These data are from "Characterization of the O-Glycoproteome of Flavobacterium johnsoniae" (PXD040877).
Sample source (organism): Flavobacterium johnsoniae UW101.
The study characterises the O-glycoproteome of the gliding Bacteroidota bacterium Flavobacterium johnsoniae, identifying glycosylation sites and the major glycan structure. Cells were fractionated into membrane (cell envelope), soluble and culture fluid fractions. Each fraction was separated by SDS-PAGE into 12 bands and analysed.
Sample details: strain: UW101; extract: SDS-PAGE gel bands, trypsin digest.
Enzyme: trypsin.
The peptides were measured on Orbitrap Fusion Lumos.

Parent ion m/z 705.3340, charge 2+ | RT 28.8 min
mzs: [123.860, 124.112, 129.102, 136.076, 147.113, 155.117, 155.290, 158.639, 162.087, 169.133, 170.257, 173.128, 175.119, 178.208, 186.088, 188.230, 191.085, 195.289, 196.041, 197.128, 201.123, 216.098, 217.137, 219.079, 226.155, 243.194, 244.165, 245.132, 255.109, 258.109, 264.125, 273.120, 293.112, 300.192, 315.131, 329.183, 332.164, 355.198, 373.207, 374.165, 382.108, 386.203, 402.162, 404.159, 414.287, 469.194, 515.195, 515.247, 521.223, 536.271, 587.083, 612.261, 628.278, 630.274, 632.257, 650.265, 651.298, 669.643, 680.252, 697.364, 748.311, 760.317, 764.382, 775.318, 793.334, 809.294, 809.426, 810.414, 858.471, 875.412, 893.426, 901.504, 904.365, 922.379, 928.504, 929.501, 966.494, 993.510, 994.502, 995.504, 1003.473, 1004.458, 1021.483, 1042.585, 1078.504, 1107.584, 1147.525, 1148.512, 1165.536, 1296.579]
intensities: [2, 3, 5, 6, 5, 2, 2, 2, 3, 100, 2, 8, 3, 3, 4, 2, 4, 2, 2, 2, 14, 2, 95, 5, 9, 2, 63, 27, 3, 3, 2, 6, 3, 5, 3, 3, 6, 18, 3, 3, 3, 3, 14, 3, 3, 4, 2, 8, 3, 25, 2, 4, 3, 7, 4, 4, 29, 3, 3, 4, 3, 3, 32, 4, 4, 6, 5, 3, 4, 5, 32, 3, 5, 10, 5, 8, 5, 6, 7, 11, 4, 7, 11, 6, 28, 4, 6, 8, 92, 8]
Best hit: LMSGQEIDYEPK
Reliability: very strong
Competing matches: none close
Modified residues: none; Chemical formula: C61H96N14O22S; Theoretical neutral mass: 1408.6544 Da; Bonds covered: 11 of 11; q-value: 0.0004; Stretches of unproven order: none
Ion assignments: 129.102 -> y1-18, 136.076 -> imm. Y, 147.113 -> y1, 186.088 -> internal GQ, 191.085 -> internal MS-28, 217.137 -> a2, 219.079 -> internal MS, 226.155 -> y2-18, 244.165 -> y2, 245.132 -> b2, 255.109 -> internal SGQ-18, 258.109 -> internal QE, 273.120 -> internal SGQ, 293.112 -> internal YE, 315.131 -> internal GQE, 332.164 -> b3, 355.198 -> y3-18, 373.207 -> y3, 402.162 -> internal SGQE, 404.159 -> internal MSGQ, 521.223 -> internal EIDY, 536.271 -> y4, 628.278 -> b6-18, 651.298 -> y5, 764.382 -> y6, 875.412 -> y7-18, 893.426 -> y7, 1003.473 -> y8-18, 1004.458 -> y8-17, 1021.483 -> y8, 1078.504 -> y9, 1147.525 -> y10-18, 1165.536 -> y10, 1296.579 -> y11